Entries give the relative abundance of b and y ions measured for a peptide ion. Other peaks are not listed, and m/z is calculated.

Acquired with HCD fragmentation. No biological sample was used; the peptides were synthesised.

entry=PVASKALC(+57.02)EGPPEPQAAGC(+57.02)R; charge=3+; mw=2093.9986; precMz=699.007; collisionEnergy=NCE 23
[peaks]
175.1190,"30" [y1]
197.1284,"290" [b2]
268.1656,"100" [b3]
335.1496,"10" [y2]
355.1976,"30" [b4]
380.1819,"690" [y7++]
392.1711,"120" [y3]
463.2082,"90" [y4]
478.7471,"60" [b9++]
483.2926,"50" [b5]
493.2296,"50" [y9++]
507.2579,"160" [b10++]
534.2453,"140" [y5]
541.7560,"1000" [y10++]
554.3297,"60" [b6]
555.7842,"370" [b11++]
570.2667,"260" [y11++]
604.3106,"50" [b12++]
634.7880,"60" [y12++]
662.3039,"20" [y6]
667.4138,"120" [b7]
668.8319,"850" [b13++]
714.8033,"140" [y13++]
717.3583,"10" [b14++]
759.3566,"920" [y7]
771.3454,"20" [y14++]
781.3876,"80" [b15++]
806.8640,"40" [y15++]
816.9061,"80" [b16++]
827.4444,"70" [b8]
852.4247,"80" [b17++]
870.9114,"20" [y16++]
888.3992,"90" [y8]
914.4274,"140" [y17++]
949.9460,"830" [y18++]
956.4870,"140" [b9]
985.4520,"550" [y9]
999.4802,"110" [y19++]
1013.5084,"490" [b10]
1082.5048,"110" [y10]
1139.5262,"70" [y11]
1268.5688,"20" [y12]
1336.6566,"170" [b13]

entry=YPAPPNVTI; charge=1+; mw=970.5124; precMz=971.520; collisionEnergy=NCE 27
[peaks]
261.1234,"30" [b2]
332.1605,"20" [b3]
429.2133,"60" [b4]
543.3137,"40" [y5]
640.3665,"1000" [y6]
711.4036,"100" [y7]
739.3774,"160" [b7]
808.4564,"40" [y8]
840.4250,"50" [b8]

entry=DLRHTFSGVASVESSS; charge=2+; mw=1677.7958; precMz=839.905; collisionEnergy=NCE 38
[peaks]
106.0499,"70" [y1]
193.0819,"200" [y2]
229.1183,"170" [b2]
385.2194,"160" [b3]
457.7276,"1000" [b8++]
507.2618,"510" [b9++]
522.2783,"80" [b4]
542.7803,"410" [b10++]
586.2964,"150" [b11++]
623.3260,"120" [b5]
700.3519,"40" [b13++]
770.3944,"100" [b6]
857.4265,"60" [b7]
914.4479,"490" [b8]
1013.5163,"210" [b9]
1084.5535,"170" [b10]
1171.5854,"170" [b11]
1399.6964,"40" [b13]